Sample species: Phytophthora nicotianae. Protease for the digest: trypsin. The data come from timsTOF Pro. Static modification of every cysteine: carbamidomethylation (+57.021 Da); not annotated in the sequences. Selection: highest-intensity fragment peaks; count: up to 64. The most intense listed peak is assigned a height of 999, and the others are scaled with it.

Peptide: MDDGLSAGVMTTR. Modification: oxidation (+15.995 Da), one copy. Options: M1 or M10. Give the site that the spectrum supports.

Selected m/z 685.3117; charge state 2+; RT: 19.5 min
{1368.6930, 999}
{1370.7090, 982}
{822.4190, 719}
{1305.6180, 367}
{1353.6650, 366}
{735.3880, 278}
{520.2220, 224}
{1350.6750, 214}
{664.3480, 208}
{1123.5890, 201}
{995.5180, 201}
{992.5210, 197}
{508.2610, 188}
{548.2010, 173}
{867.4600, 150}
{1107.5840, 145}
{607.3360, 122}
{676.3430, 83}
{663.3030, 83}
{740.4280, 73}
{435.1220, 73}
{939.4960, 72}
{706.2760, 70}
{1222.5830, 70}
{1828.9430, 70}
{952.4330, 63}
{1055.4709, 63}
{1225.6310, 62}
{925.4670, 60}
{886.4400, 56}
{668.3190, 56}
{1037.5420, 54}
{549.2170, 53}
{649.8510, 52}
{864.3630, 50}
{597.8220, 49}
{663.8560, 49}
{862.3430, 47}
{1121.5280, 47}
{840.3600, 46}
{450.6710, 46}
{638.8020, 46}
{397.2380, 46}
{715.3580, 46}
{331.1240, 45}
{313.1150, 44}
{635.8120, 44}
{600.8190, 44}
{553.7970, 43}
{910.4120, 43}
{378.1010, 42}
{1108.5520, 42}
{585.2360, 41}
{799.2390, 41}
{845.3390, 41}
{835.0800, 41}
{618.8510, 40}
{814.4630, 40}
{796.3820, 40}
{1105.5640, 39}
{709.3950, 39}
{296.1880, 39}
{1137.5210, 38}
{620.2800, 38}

M[Oxidation]DDGLSAGVMTTR, modified at M1. The observation of y6 at 664.3480, y7 at 735.3880 and y8 at 822.4190 is consistent with M1 and inconsistent with M10.

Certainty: secure, 99%
Assigned peaks:
b3: 378.1010
b4: 435.1220
y4: 508.2610
b5: 548.2010
y5: 607.3360
y6: 664.3480
b7: 706.2760
y7: 735.3880
y8: 822.4190
y10: 992.5210
y12: 1222.5830